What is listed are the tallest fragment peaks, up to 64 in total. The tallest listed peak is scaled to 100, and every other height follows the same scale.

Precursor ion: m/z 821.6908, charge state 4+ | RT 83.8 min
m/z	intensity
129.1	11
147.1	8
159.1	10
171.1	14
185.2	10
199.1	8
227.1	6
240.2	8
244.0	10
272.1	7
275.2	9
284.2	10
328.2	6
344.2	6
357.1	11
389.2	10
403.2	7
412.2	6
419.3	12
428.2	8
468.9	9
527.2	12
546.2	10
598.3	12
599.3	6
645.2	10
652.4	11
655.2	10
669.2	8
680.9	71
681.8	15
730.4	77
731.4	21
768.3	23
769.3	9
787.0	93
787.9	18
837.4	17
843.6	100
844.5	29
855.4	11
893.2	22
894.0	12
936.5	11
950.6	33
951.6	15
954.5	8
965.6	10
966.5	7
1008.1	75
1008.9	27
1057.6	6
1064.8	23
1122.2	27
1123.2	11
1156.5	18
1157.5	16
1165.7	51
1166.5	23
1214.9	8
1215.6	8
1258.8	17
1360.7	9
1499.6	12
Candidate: VALQDAGLSVSDIDDVILVGGQTRMPMVQKK [0.99]
Calculated monoisotopic mass: 3282.7316 Da | Mass error: +0.8 ppm | Matched intensity: 74% | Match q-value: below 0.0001 | Stretches of unproven order: V1-A2, L18-V19, G21-M25, P26-V28
Peak identities: 843.6 is y15++; 787.0 is y14++; 730.4 is y6; 1008.1 is y18++; 680.9 is y12++; 1165.7 is y21++; 950.6 is y17++; 1122.2 is y20++; 768.3 is b8; 1064.8 is y19++; 893.2 is y16++; 731.4 is y6 isotope; 1156.5 is b12; 837.4 is b9-H2O; 1258.8 is y23++; 1157.5 is b12 isotope; 171.1 is b2; 1499.6 is b15; 527.2 is b5; 598.3 is b6; 936.5 is b10-H2O; 855.4 is b9; 652.4 is y11++; 129.1 is y1-H2O; 655.2 is b7; 284.2 is b3; 769.3 is b8 isotope; 275.2 is y2; 1360.7 is y12; 147.1 is y1; 1215.6 is y22++; 954.5 is b10; 428.2 is b9++; 403.2 is y3; 412.2 is b4; 328.2 is b7++; 599.3 is b6 isotope

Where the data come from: The proteins had been digested by trypsin. Spectra from Orbitrap Fusion, fragmentation method HCD. Low-resolution MS/MS; allow 0.5 m/z on fragment masses.